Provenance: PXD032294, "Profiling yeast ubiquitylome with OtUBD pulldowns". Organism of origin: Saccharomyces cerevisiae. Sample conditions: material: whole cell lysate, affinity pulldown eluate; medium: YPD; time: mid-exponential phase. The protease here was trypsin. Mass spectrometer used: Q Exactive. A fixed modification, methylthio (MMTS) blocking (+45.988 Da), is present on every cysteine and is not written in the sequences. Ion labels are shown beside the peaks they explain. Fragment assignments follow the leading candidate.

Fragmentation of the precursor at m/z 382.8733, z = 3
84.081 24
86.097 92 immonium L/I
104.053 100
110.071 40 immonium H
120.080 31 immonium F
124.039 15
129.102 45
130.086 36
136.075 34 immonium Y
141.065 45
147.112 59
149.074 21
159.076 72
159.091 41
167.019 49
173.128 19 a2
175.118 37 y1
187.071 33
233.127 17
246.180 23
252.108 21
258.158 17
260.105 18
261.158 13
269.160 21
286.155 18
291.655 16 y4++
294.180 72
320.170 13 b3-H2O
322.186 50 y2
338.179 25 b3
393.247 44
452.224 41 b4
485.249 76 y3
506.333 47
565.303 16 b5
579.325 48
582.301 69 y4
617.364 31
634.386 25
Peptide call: SIHNLPYFR
P(correct): 0.99
PTMs: none
Chemical formula: C54H79N15O13
Calculated mass: 1145.5982 Da
Bond coverage: 6 of 8
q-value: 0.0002
Precursor neutral mass: 1145.598 Da
Residues the ladder does not order: S1-H3